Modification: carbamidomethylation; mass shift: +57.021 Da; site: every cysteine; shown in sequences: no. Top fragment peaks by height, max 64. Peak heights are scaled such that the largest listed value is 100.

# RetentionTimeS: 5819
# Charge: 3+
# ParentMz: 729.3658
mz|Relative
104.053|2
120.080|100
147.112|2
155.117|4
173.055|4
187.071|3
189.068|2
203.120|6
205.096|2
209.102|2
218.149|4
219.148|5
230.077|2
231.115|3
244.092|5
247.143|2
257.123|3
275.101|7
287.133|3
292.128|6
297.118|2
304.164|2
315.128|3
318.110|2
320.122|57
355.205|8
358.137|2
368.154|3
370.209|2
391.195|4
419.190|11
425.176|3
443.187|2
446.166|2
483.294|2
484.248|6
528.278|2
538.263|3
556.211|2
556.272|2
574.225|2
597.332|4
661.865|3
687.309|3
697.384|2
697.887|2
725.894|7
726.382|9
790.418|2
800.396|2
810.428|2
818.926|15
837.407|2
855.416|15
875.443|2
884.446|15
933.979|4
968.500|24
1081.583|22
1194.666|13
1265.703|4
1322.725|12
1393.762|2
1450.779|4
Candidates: {"DGFVMGEGAGALLLEELEHAK": "99%"}
Modifications: none; Chemical formula: C96H152N24O32S; Calculated monoisotopic mass: 2185.0725 Da; Precursor error: +1.4 ppm; Cleavages seen: 18 of 20; Precursor neutral mass: 2185.076 Da; Residues the ladder does not order: D1-G2
Peak annotations:
- 147.112: y1
- 218.149: y2
- 355.205: y3
- 484.248: y4
- 597.332: y5
- 855.416: y7
- 968.500: y8
- 1081.583: y9
- 1194.666: y10
- 1265.703: y11
- 1322.725: y12
- 661.865: y12++
- 1393.762: y13
- 697.384: y13++
- 1450.779: y14
- 725.894: y14++
- 790.418: y15++
- 818.926: y16++
- 884.446: y17++
- 933.979: y18++
- 173.055: b2
- 320.122: b3
- 419.190: b4
- 837.407: y7-H2O
- 875.443: y17-H2O++
- 292.128: a3
- 391.195: a4
- 187.071: int. GE
- 189.068: int. MG
- 203.120: int. VM-CO
- 205.096: int. GF
- 209.102: int. HA
- 219.148: int. FV-CO
- 231.115: int. VM
- 244.092: int. GEG
- 247.143: int. FV
- 257.123: int. GAGA
- 304.164: int. GFV
- 315.128: int. GEGA
- 318.110: int. MGE
- 104.053: immonium M
- 120.080: immonium F
- 697.887: y13++ isotope

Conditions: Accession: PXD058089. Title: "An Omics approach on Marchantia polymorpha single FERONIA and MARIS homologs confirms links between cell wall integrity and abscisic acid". Sample from Marchantia polymorpha. Proteolysis: trypsin. The mass spectrometer used was Q Exactive Plus, with HCD as the fragmentation method.